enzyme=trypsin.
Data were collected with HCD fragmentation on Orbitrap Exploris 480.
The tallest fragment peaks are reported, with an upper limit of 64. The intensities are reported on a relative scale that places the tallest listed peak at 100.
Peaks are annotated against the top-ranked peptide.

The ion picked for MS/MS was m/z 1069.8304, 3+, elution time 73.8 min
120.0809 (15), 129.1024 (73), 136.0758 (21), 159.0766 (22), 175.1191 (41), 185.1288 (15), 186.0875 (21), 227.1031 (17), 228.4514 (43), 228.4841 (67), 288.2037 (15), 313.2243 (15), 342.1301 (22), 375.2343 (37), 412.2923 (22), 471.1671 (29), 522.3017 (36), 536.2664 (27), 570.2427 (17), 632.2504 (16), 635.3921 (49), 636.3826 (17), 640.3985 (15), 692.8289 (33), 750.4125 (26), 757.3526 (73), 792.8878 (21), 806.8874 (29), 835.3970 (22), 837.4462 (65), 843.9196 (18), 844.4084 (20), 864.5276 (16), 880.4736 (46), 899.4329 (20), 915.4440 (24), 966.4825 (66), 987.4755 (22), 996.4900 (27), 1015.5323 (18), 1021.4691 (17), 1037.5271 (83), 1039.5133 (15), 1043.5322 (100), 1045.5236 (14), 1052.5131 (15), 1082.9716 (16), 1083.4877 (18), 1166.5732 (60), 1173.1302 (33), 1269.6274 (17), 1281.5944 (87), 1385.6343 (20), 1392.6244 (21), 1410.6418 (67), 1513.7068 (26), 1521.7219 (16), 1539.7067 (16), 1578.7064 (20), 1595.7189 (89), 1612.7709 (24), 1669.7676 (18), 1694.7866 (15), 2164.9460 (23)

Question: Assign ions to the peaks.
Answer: y1 (175.1191) | y2 (288.2037) | y3 (375.2343) | y4 (522.3017) | y5 (635.3921) | y6 (750.4125) | y7 (837.4462) | y8 (966.4825) | y9 (1037.5271) | y10 (1166.5732) | y11 (1281.5944) | y12 (1410.6418) | y14 (1595.7189) | y15 (1694.7866) | y19 (2164.9460) | y19^2 (1082.9716) | b3 (313.2243) | b4 (412.2923) | b6 (640.3985) | b8 (880.4736) | b9 (1043.5322) | b11 (1269.6274) | b12^2 (692.8289) | b13 (1513.7068) | b13^2 (757.3526) | b14 (1612.7709) | b14^2 (806.8874) | b15 (1669.7676) | b15^2 (835.3970) | b16^2 (899.4329) | b18^2 (1021.4691) | y12-H2O (1392.6244) | y14-NH3 (1578.7064) | a9 (1015.5323) | int. AL (185.1288) | int. GQ (186.0875) | int. PE (227.1031) | int. PED (342.1301) | int. PEDEV (570.2427) | F immonium (120.0809) | Y immonium (136.0758)

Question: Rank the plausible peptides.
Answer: KALVLDCHYPEDEVGQEDEAESDIFSIR (99%)

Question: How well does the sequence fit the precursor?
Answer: m/z (calc) = 1069.8311; error = -0.6 ppm.